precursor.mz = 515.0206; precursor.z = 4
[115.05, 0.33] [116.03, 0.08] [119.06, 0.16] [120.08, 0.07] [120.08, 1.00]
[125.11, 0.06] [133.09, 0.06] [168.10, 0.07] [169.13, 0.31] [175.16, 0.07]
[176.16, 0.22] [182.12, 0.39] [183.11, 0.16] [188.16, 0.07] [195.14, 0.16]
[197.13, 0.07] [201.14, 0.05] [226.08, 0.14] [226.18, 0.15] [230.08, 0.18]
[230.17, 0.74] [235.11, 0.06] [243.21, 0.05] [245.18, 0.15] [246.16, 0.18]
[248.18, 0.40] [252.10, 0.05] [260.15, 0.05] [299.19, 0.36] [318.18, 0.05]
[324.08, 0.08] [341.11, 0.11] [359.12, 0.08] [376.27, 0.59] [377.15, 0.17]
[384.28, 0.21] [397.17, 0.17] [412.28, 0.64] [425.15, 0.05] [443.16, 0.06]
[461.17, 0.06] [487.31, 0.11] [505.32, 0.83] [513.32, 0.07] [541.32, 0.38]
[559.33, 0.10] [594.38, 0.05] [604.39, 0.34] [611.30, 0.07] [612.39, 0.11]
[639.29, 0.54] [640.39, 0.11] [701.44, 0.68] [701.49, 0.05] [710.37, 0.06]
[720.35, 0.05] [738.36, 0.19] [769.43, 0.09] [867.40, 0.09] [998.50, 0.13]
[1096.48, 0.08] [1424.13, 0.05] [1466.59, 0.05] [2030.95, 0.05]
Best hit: (tmt)-S(ph)IEVENDFLPVEK(tmt) (99%)
Elemental formula: C84[13C]8H148N17[15N]2O31P | Calculated monoisotopic mass: 2056.0535 Da | Matched intensity: 63% | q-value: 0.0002 | Measured neutral mass: 2056.053 Da
Peak labels: imm(F) (120.08), int(PV-CO) (169.13), int(PV) (197.13), int(ND) (230.08), cleaved tag (230.17), int(END-H2O) (341.11), int(END) (359.12), y1 (376.27), int(NDF) (377.15), b1 (397.17), b2-H3PO4 (412.28), y2-H2O (487.31), y2 (505.32), b3-H3PO4 (541.32), y3 (604.39), a3 (611.30), b3 (639.29), b4-H3PO4 (640.39), y4 (701.44), a4 (710.37), b4-H2O (720.35), b4 (738.36), b5-H3PO4 (769.43), b5 (867.40), b7-H3PO4 (998.50), b7 (1096.48)

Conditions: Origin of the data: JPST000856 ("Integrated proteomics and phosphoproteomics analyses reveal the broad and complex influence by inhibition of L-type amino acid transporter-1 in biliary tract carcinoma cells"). The biological source of the sample is Homo sapiens. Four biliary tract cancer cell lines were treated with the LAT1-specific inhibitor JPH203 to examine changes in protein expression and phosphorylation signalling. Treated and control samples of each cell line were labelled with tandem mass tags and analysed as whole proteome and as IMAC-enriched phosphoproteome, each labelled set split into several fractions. Sample details: strain: KKU-100; material: biliary tract cancer cells; extract: IMAC phosphopeptide enrichment. For digestion, trypsin was used. The instrument in this experiment was Q Exactive.